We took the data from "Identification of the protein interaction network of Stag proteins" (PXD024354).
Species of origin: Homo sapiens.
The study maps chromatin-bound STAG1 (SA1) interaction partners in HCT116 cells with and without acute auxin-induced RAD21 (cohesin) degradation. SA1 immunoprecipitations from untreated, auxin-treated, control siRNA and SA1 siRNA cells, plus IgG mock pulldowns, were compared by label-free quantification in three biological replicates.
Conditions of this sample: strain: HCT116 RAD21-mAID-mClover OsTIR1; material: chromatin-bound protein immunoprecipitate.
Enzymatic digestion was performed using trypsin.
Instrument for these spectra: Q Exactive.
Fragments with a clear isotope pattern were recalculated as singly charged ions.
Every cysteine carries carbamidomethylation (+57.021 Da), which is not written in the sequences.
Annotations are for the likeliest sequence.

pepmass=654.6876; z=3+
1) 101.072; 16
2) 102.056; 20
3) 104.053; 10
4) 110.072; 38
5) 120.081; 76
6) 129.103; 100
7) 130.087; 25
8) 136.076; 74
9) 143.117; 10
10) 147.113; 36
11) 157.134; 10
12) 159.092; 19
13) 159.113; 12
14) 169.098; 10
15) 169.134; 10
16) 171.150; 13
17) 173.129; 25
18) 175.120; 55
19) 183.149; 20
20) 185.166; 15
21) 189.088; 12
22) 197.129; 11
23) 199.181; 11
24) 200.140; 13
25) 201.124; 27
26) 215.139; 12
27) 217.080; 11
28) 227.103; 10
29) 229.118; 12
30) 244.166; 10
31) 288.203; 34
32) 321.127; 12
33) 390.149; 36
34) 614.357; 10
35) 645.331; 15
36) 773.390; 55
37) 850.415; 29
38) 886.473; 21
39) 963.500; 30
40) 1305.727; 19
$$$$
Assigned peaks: 175.120: y1 +R; 288.203: y2 +I; 645.331: y5 +NQD; 773.390: y7 +GA; 886.473: y8 +L; 850.415: b8; 963.500: b9 +I; 183.149: a2; 101.072: imm(Q); 102.056: imm(E); 104.053: imm(M)
Putative peptide: IPPPAMNEIILGANQDIR [good, 90%]
Elemental formula: C86H144N24O26S
Calculated mass: 1961.0404 Da
Precursor mass error: +0.3 ppm
Bonds covered: 7 of 17
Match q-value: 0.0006
Protein's organism: Homo sapiens